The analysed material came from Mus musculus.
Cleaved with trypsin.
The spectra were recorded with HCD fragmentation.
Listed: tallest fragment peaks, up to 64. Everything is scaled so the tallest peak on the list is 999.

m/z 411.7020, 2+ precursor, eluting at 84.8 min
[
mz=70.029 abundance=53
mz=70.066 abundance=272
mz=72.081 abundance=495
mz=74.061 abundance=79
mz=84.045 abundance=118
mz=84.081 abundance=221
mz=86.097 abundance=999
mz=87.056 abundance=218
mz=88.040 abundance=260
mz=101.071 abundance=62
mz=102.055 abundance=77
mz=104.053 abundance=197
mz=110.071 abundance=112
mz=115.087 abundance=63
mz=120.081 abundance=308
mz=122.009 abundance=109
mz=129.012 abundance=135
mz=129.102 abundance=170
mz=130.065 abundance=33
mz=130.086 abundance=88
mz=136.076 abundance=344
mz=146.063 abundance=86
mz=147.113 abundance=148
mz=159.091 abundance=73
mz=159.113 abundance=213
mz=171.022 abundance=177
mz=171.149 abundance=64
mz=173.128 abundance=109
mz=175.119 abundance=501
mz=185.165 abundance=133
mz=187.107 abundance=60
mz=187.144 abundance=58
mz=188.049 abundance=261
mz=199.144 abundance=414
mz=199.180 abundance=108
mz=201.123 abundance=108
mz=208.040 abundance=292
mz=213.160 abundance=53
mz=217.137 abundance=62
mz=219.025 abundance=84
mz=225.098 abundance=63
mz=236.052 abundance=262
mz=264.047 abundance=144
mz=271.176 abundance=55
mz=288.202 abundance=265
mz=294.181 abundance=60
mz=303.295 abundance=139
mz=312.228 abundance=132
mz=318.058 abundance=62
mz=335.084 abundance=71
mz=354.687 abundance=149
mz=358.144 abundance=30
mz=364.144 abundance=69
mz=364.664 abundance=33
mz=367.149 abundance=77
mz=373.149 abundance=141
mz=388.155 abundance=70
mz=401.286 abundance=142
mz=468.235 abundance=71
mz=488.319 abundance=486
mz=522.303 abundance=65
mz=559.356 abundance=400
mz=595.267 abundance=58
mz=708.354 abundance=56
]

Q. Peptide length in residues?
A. 7 residues.

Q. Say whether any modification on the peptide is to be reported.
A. Yes, specifically methylthio (MMTS) blocking on C2.

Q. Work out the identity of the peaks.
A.
86.097  imm L/I
87.056  a1
175.119  y1
236.052  a2
264.047  b2
271.176  y2-NH3
288.202  y2
318.058  b3-NH3
335.084  b3
401.286  y3
488.319  y4
559.356  y5
708.354  y6

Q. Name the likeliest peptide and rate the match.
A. {"NC(+45.99)ASLLR": "very high, 99%"}